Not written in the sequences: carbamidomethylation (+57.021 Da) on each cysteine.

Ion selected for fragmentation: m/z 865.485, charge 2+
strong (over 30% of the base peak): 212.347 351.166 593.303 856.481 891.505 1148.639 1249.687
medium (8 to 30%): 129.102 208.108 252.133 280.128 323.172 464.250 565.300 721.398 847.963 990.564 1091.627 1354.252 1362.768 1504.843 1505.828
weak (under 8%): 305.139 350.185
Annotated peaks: 593.303 y5, 721.398 y6 +K, 891.505 y8 +GI, 990.564 y9 +V, 1091.627 y10 +T, 1148.639 y11 +G, 1249.687 y12 +T, 1362.768 y13 +L, 1504.843 y15 +AA, 208.108 b2-H2O, 280.128 b3-NH3, 350.185 b4-H2O, 351.166 b4-NH3, 464.250 b5-NH3, 565.300 b6-NH3, 856.481 p-H2O^2+
First choice: QPAALTGTVGIKPTYGR
Reliability: confident
Other candidates: none found
PTMs: none
Chemical formula: C77H128N22O23
Calculated mass: 1728.9523 Da
Intensity explained: 79%
Bonds covered: 9 of 16

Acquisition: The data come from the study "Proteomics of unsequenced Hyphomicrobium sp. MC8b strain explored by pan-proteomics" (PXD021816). Species of origin: Hyphomicrobium sp. MC8b. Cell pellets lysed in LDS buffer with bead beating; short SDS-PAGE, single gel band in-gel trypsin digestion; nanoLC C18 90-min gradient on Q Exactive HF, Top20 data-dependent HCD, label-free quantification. The digest was prepared with trypsin. The mass spectrometer used for acquisition was Q Exactive HF.